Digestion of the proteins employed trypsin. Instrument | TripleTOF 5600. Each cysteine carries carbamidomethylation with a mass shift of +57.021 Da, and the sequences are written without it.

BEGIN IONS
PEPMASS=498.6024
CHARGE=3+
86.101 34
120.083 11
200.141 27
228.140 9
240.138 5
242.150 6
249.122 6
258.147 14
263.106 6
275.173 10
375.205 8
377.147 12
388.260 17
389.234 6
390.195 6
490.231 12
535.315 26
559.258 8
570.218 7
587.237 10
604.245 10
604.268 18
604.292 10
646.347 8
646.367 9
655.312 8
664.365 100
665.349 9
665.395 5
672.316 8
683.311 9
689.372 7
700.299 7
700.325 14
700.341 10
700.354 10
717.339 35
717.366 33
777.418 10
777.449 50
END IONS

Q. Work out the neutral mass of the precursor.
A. The value is 1492.785 Da, the product of (m/z − 1.00728) and 3.

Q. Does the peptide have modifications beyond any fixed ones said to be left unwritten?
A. No, nothing to report.

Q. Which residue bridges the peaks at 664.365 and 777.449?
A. A gap of 113.084 fits leucine or isoleucine (L/I), residue mass 113.084.

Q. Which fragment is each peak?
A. imm(F) = 120.083, a2+ = 200.141, int. LQ = 242.150, y2-NH3+ = 258.147, int. FD = 263.106, y2+ = 275.173, b3+ = 375.205, int. FDN = 377.147, y3+ = 388.260, y6++ = 389.234, b4+ = 490.231, y4+ = 535.315, b5-NH3+ = 587.237, b5+ = 604.268, y5-H2O+ = 646.347, y5+ = 664.365, b6-NH3+ = 700.325, b6+ = 717.366, y6+ = 777.449

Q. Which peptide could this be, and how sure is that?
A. {"NLFDNLIEFLQK": "probable, 90%"}

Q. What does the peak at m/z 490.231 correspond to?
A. m/z 490.231 is due to b4+, that is, the first 4 residues (NLFD), charge 1+.